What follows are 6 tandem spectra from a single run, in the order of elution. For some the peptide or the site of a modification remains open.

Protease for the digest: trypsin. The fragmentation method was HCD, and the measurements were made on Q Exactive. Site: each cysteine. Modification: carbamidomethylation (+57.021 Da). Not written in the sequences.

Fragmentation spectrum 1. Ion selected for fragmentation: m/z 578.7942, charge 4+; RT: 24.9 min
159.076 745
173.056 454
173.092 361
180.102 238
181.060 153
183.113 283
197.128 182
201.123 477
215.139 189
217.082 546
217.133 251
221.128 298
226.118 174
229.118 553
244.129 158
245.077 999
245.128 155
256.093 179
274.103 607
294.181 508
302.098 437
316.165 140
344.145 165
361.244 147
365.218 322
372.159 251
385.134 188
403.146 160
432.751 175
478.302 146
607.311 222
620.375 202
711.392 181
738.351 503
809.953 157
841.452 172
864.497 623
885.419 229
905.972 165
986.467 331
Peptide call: TGDEVELM[Oxidation]ADDKKPFAALAFK
Est. probability: 99%
Other candidates: none close
Molecular formula: C103H162N24O34S
Marked peaks:
159.076 745 b(2)
173.056 454 none
173.092 361 none
180.102 238 none
181.060 153 none
183.113 283 y(3)(2+)
197.128 182 none
201.123 477 none
215.139 189 none
217.082 546 none
217.133 251 none
221.128 298 none
226.118 174 none
229.118 553 none
244.129 158 none
245.077 999 none
245.128 155 none
256.093 179 b(3)-H2O
274.103 607 b(3)
294.181 508 y(2)
302.098 437 internal GDE
316.165 140 internal PFA
344.145 165 internal DEV
361.244 147 none
365.218 322 y(3)
372.159 251 none
385.134 188 b(4)-H2O
403.146 160 b(4)
432.751 175 y(8)(2+)
478.302 146 y(4)
607.311 222 none
620.375 202 y(6)
711.392 181 y(13)(2+)
738.351 503 none
809.953 157 none
841.452 172 y(15)(2+)
864.497 623 y(8)
885.419 229 none
905.972 165 y(16)(2+)
986.467 331 none

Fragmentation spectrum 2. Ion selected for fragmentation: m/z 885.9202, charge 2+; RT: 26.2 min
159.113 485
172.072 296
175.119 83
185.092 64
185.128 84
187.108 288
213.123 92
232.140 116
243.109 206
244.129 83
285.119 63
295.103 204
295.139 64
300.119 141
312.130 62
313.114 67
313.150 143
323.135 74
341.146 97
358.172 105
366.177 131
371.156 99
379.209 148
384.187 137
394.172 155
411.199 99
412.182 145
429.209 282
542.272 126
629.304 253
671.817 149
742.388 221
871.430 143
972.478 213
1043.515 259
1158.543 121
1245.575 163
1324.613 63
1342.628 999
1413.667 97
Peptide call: unidentified

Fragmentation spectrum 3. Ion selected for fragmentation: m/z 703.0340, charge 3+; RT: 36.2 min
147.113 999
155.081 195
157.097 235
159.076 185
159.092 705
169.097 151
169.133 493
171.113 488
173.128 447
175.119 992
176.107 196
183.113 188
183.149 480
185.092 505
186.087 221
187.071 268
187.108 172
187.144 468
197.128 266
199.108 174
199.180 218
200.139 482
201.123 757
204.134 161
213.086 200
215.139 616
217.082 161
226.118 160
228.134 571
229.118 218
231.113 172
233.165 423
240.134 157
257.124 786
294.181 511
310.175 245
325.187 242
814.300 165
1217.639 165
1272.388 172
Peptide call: no reliable match

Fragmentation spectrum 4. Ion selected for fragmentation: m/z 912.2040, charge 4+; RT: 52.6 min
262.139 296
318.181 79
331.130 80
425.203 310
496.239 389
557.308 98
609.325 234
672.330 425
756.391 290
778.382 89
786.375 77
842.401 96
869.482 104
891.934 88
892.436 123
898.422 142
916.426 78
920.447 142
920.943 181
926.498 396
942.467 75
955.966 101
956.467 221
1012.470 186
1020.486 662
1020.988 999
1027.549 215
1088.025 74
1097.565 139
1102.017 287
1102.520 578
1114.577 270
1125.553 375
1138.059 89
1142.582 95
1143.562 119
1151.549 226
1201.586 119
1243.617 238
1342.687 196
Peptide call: unidentified

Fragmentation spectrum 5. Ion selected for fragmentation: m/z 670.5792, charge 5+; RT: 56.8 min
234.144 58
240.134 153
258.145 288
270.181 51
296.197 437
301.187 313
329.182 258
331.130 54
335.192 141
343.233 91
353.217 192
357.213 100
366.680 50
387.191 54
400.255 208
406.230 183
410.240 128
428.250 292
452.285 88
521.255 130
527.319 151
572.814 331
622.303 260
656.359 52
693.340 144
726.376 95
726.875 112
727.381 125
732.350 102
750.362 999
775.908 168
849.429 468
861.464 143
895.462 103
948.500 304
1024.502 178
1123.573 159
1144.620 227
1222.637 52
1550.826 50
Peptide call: no peptide assigned

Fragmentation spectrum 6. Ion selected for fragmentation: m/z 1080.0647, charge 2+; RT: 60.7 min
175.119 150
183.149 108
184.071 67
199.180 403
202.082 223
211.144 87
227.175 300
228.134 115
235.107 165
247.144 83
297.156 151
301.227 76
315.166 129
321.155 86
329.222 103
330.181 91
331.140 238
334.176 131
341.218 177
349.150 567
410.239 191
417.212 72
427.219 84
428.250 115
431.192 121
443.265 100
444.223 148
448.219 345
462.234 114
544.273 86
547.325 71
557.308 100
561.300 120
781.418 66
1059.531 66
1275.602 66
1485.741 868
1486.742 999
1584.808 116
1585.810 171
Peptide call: IINSFVPLSEMFGYATTLR
Est. probability: 99%
Other candidates: none close
Molecular formula: C100H155N23O28S
Marked peaks:
175.119 150 y(1)
183.149 108 none
184.071 67 none
199.180 403 a(2)
202.082 223 none
211.144 87 none
227.175 300 b(2)
228.134 115 none
235.107 165 none
247.144 83 none
297.156 151 internal INS-H2O
301.227 76 none
315.166 129 internal INS
321.155 86 none
329.222 103 none
330.181 91 none
331.140 238 internal NSF-H2O
334.176 131 internal SFV
341.218 177 b(3)
349.150 567 internal NSF
410.239 191 b(4)-H2O
417.212 72 none
427.219 84 internal PLSE
428.250 115 b(4)
431.192 121 none
443.265 100 none
444.223 148 none
448.219 345 internal NSFV
462.234 114 internal INSF
544.273 86 none
547.325 71 none
557.308 100 b(5)-H2O
561.300 120 none
781.418 66 y(7)
1059.531 66 y(9)
1275.602 66 y(11)
1485.741 868 y(13)
1486.742 999 y(13) iso1
1584.808 116 y(14)
1585.810 171 y(14) iso1